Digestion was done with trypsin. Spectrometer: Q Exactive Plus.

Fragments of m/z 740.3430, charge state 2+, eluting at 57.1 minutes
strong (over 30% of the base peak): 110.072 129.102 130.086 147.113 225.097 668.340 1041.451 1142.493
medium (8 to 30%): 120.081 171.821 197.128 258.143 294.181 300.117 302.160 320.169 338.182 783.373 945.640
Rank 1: ISHTEEDC[Carbamidomethyl]LTFK - very high, 99%
Precursor error: +0.2 ppm
Explained intensity: 84%
Backbone bonds with an ion: 6 of 11
Observed mass: 1478.671 Da
Residues whose order the peaks leave open: I1-H3, C8-T10
Assignments:
| m/z | ion |
|---|---|
| 110.072 | imm. H |
| 668.340 | y5 |
| 1142.493 | y9 |
| 147.113 | y1 |
| 225.097 | int(SH) |
| 129.102 | y1-18 |
| 130.086 | y1-17 |
| 1041.451 | y8 |
| 338.182 | b3 |
| 120.081 | imm. F |
| 783.373 | y6 |
| 294.181 | y2 |
| 320.169 | b3-18 |